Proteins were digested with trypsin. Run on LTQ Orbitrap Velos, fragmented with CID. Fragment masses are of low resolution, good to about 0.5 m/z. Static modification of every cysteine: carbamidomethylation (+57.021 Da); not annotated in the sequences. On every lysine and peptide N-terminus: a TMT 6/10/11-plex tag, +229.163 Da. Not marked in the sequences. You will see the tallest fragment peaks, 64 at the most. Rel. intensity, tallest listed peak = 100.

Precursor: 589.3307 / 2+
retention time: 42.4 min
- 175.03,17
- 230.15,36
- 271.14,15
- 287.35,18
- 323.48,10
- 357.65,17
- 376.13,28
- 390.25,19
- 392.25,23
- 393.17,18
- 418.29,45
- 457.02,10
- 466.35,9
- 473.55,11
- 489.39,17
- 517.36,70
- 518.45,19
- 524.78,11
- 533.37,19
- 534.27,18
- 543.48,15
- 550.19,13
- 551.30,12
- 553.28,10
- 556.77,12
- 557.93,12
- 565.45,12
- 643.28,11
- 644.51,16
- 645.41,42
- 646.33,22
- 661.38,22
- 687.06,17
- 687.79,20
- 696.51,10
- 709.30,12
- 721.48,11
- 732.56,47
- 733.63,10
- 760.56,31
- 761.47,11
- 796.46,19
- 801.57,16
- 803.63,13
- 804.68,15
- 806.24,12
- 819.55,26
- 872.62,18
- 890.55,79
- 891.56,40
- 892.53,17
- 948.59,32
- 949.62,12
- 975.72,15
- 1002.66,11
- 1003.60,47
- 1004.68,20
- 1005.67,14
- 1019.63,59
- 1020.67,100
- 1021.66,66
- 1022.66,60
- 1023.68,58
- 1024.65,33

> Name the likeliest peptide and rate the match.
GMVQSSALR
Estimated probability: 99%

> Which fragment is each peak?
890.55  b7
517.36  b3
1003.60  b8
732.56  b5
418.29  b2
645.41  b4
891.56  y8
760.56  y7
819.55  b6
646.33  b4 isotope
661.38  y6
1004.68  b8 isotope
533.37  y5
390.25  a2
518.45  b3 isotope
287.35  b1
489.39  a3
892.53  y8 isotope
175.03  y1
801.57  b6-H2O
761.47  y7 isotope
733.63  b5 isotope